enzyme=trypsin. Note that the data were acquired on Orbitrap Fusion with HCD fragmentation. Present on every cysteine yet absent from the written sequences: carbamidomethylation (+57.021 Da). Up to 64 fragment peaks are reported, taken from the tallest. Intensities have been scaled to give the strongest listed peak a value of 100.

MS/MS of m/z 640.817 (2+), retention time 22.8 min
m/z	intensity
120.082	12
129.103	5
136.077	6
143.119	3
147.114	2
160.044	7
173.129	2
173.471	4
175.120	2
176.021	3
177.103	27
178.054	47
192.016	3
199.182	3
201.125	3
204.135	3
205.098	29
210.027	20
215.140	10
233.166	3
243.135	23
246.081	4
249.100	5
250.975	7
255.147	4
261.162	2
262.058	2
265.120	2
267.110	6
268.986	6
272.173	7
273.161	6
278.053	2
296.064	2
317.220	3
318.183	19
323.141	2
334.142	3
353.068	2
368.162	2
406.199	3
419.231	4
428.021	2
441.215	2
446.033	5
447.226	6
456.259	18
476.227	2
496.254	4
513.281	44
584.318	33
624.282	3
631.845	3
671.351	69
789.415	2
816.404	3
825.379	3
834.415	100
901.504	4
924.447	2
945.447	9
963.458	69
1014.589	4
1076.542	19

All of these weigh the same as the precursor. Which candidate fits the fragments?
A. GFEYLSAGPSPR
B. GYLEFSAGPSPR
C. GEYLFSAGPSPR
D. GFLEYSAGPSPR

Select D (GFLEYSAGPSPR). b and y ions matched: 10 for A, 7 for B, 7 for C and 13 for D.

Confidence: 99%
Fragment matches:
175.120  y1
272.173  y2
456.259  y4
513.281  y5
584.318  y6
671.351  y7
834.415  y8
963.458  y9
1076.542  y10
205.098  b2
318.183  b3
447.226  b4
825.379  b8
255.147  y2-NH3
496.254  y5-NH3
816.404  y8-H2O
945.447  y9-H2O
177.103  a2
419.231  a4
215.140  internal-LE-CO
233.166  internal-FL-CO
243.135  internal-LE
261.162  internal-FL
406.199  internal-LEY
120.082  immonium F
136.077  immonium Y